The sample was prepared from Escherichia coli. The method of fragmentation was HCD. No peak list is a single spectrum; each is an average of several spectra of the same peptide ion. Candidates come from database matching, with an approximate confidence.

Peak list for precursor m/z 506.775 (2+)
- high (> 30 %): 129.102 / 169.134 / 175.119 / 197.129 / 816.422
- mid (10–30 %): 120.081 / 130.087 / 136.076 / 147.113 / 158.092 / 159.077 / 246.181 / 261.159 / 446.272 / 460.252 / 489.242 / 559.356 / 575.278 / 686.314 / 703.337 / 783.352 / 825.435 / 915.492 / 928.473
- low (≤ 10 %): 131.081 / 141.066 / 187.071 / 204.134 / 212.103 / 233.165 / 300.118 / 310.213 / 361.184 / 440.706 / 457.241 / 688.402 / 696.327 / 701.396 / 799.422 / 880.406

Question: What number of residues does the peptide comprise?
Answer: 9 residues in total.

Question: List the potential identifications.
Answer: PVLQDVADR
Confidence in the match: 0.99
Not ruled out: nothing close

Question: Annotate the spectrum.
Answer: [(158.092, "y1-NH3+"), (159.077, "AD-CO internal"), (169.134, "a2+"), (175.119, "y1+"), (187.071, "AD internal"), (197.129, "b2+"), (310.213, "b3+"), (361.184, "y3+"), (460.252, "y4+"), (575.278, "y5+"), (686.314, "y6-NH3+"), (703.337, "y6+"), (816.422, "y7+"), (915.492, "y8+")]

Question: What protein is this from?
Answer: HTH-type transcriptional regulator GntR (gntR, P0ACP5), residues 6 to 14.

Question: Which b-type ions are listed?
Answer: b2 and b3.